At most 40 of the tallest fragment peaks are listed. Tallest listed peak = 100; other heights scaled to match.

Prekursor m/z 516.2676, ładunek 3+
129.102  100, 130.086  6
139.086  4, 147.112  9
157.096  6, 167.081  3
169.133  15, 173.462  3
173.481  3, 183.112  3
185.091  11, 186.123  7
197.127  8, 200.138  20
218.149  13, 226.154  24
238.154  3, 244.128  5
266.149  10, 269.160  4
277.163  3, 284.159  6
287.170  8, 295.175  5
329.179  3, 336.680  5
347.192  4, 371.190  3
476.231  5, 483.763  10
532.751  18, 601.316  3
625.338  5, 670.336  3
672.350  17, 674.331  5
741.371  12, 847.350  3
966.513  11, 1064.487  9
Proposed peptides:
1. AKSPVPKS[+79.9663]PVEEAK, probability 99%
Mods: phosphorylation on S8; Formula: C65H112N17O24P; Calculated monoisotopic mass: 1545.7804 Da; Share of listed intensity explained: 89%; Bond coverage: 8 of 13; From protein: Neurofilament medium polypeptide (NEFM, P07197); Measured neutral mass: 1545.781 Da; Order not fixed by the main ion series: A1-K2, P4-V5, P6-S8, P9-V10
Fragment ions: y1 (147.112); y2 (218.149); y3 (347.192); y4 (476.231); y6 (672.350); y6^2 (336.680); y9 (1064.487); y9^2 (532.751); y12^2 (674.331); b2 (200.138); b3 (287.170); y1-H2O (129.102); y1-NH3 (130.086); y3-H2O (329.179); y7-H3PO4 (741.371); y7-H3PO4^2 (371.190); y9-H3PO4 (966.513); y9-H3PO4^2 (483.763); y12-H3PO4^2 (625.338); b2-NH3 (183.112); b3-H2O (269.160); internal-SP-CO (157.096); internal-SP-H2O (167.081); internal-PV-CO (169.133); internal-SP (185.091); internal-PV (197.127); internal-PK (226.154); internal-SPV-H2O (266.149); internal-SPV (284.159)

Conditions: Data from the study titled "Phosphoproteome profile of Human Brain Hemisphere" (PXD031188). The sample was prepared from Homo sapiens. Sample details: material: brain, frontal cortex; hemisphere: left; extract: TiO2 phosphopeptide enrichment. Digestion was done with trypsin. Precursors were fragmented using HCD; instrument: Orbitrap Fusion.